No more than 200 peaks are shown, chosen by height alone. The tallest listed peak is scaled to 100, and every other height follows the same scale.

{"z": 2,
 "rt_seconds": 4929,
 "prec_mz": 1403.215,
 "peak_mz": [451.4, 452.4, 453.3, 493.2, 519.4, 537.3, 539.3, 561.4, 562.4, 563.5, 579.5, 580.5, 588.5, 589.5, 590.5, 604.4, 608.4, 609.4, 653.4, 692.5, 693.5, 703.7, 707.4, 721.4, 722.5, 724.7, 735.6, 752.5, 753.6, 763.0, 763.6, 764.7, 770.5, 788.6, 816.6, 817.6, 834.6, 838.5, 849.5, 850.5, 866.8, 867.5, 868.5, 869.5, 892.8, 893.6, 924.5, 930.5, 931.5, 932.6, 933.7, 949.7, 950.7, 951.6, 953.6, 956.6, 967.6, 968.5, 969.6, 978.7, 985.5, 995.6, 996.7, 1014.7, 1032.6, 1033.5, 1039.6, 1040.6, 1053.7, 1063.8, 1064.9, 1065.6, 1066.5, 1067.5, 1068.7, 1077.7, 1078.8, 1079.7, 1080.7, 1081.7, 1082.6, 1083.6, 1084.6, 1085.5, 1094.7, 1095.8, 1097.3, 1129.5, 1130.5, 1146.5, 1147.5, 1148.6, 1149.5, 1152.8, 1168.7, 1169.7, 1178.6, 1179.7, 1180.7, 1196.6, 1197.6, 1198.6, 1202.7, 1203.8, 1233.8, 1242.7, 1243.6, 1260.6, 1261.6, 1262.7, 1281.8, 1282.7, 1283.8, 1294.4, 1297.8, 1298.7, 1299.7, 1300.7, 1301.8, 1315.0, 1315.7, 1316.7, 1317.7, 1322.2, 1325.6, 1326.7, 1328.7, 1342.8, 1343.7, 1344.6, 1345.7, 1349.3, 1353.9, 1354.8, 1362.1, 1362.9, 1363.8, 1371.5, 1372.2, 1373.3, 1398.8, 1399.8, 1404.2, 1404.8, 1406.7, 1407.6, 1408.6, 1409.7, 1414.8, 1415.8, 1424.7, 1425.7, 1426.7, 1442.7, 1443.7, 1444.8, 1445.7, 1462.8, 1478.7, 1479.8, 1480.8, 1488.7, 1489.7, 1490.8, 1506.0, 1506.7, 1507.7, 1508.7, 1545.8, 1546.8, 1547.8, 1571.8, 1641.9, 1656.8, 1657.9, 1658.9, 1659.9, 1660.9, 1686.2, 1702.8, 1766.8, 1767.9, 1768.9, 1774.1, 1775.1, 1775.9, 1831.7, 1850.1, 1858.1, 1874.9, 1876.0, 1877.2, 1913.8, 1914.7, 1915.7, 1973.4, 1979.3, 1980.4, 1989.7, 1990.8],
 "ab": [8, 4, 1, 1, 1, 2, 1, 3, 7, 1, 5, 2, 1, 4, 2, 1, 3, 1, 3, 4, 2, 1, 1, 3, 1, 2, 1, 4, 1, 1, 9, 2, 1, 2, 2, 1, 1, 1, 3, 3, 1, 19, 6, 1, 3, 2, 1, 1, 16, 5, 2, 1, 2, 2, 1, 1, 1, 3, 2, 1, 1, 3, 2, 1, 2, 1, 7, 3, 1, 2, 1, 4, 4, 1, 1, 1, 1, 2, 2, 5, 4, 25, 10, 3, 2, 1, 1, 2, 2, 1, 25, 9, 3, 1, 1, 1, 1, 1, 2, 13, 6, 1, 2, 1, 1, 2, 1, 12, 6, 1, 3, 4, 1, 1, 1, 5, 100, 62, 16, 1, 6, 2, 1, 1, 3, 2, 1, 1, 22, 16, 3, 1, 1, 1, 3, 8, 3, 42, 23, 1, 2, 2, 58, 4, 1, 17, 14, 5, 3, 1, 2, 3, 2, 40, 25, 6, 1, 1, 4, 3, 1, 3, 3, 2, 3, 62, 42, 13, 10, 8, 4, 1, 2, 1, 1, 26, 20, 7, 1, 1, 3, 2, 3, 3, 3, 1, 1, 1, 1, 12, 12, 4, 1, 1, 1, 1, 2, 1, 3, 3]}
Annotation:
451.4,y1
579.5,y2
692.5,y3
763.6,y4
1039.6,y6
1202.7,y7
1299.7,y8
1545.8,y10
1658.9,y11
1774.1,y12
1874.9,y13
995.6,y14(2+)
653.4,b3
931.5,b5
1147.5,b7
1260.6,b8
1407.6,b9
1506.7,b10
1766.8,b12
561.4,y2-18
562.4,y2-17
1281.8,y8-18
1282.7,y8-17
1488.7,b10-18
1489.7,b10-17
1478.7,a10
563.5,y2-17 iso1
580.5,y2 iso1
693.5,y3 iso1
764.7,y4 iso1
932.6,b5 iso1
1040.6,y6 iso1
1148.6,b7 iso1
1203.8,y7 iso1
1261.6,b8 iso1
1283.8,y8-17 iso1
1300.7,y8 iso1
1408.6,b9 iso1
1490.8,b10-17 iso1
1507.7,b10 iso1
1546.8,y10 iso1
1659.9,y11 iso1
1767.9,b12 iso1
1775.1,y12 iso1
1876.0,y13 iso1
Likeliest peptide: (+304.21)-M(+15.99)SNYDTDLFVPYFEAIQK(+304.21)
Reliability: almost certain
Chemical formula: C115[13C]14H193N27[15N]2O38S | Theoretical neutral mass: 2804.4192 Da | Intensity explained: 48% | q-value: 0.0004 | Measured neutral mass: 2804.415 Da | Residues whose order the peaks leave open: M1-N3, F13-E14

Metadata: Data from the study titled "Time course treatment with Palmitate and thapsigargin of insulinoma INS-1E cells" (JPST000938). The sample analysed here came from Rattus rattus. Recorded for this sample: material: INS-1E insulinoma cells; strain: INS-1E. The peptides result from digestion with trypsin. Fragmentation was carried out by CID, with LTQ Orbitrap Velos as the instrument. Expect fragment mass errors of up to 0.5 m/z.